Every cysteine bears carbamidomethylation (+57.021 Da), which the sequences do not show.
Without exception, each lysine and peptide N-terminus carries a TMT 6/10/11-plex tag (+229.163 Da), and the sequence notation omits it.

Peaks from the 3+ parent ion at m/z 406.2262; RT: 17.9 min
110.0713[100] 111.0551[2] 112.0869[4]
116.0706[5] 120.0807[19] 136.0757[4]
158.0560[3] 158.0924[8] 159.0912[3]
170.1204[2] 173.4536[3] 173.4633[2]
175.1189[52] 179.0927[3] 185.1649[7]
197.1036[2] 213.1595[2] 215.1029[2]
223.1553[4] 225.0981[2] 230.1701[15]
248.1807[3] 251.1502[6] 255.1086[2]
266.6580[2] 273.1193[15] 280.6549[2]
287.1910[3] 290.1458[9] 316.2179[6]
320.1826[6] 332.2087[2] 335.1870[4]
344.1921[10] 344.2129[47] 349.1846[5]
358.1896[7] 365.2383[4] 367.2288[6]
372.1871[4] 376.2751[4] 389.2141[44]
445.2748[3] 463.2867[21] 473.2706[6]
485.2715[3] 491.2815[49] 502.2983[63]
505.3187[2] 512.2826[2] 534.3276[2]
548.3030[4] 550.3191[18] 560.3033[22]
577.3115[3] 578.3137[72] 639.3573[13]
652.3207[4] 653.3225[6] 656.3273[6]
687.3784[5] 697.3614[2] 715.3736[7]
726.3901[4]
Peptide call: NFSHLVDR, probability 99%
Formula: C51[13C]4H86N15[15N]O15; Calculated monoisotopic mass: 1215.6563 Da; Precursor mass error: +0.4 ppm; Protein: Dedicator of cytokinesis protein 5 (DOCK5, Q9H7D0); Observed mass: 1215.657 Da
Peak annotations:
110.0713[100](imm H) 111.0551[2](?) 112.0869[4](imm R-NH3)
116.0706[5](?) 120.0807[19](imm F) 136.0757[4](?)
158.0560[3](?) 158.0924[8](y1-NH3+) 159.0912[3](?)
170.1204[2](?) 173.4536[3](?) 173.4633[2](?)
175.1189[52](y1+) 179.0927[3](?) 185.1649[7](int(LV-CO))
197.1036[2](int(SH-CO)) 213.1595[2](int(LV)) 215.1029[2](int(VD))
223.1553[4](int(HL-CO)) 225.0981[2](int(SH)) 230.1701[15](tag ion)
248.1807[3](?) 251.1502[6](int(HL)) 255.1086[2](?)
266.6580[2](?) 273.1193[15](y2-NH3+) 280.6549[2](?)
287.1910[3](?) 290.1458[9](y2+) 316.2179[6](a1+)
320.1826[6](y5++) 332.2087[2](?) 335.1870[4](?)
344.1921[10](?) 344.2129[47](b1+) 349.1846[5](b4-H2O++)
358.1896[7](b4++) 365.2383[4](?) 367.2288[6](?)
372.1871[4](y3-NH3+) 376.2751[4](?) 389.2141[44](y3+)
445.2748[3](?) 463.2867[21](a2+) 473.2706[6](b2-H2O+)
485.2715[3](y4-NH3+) 491.2815[49](b2+) 502.2983[63](y4+)
505.3187[2](?) 512.2826[2](?) 534.3276[2](?)
548.3030[4](?) 550.3191[18](a3+) 560.3033[22](b3-H2O+)
577.3115[3](?) 578.3137[72](b3+) 639.3573[13](y5+)
652.3207[4](?) 653.3225[6](?) 656.3273[6](?)
687.3784[5](a4+) 697.3614[2](b4-H2O+) 715.3736[7](b4+)
726.3901[4](y6+)

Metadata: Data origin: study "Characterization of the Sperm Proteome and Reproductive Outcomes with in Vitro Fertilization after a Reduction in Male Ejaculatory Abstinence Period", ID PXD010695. Sample source (organism): Homo sapiens. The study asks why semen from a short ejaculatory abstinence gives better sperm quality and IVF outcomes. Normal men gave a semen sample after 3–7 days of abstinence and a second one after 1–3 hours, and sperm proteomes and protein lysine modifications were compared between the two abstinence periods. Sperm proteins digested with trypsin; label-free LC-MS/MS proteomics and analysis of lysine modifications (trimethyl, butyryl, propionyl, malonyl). Sample conditions: material: sperm from semen; clinical group: normal. The proteins were cleaved with trypsin. Mass spectrometer Orbitrap Fusion, fragmentation HCD.